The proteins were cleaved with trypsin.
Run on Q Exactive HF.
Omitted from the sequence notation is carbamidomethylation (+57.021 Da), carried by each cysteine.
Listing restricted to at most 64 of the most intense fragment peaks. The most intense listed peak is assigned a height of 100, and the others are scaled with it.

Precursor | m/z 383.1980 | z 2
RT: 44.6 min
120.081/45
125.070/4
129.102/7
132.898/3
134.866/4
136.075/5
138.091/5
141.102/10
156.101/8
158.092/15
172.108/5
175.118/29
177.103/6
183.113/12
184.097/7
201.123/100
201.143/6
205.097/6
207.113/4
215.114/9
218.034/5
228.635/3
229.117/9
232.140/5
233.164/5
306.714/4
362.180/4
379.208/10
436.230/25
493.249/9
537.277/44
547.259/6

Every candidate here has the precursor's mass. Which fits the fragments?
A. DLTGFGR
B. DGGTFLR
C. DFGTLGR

Option A, DLTGFGR.

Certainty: confident, 99%
Fragment assignments: 120.081: imm. F, 158.092: y1-NH3, 175.118: y1, 177.103: int. GF-CO, 201.123: a2, 205.097: int. GF, 215.114: y2-NH3, 229.117: b2, 232.140: y2, 362.180: y3-NH3, 379.208: y3, 436.230: y4, 537.277: y5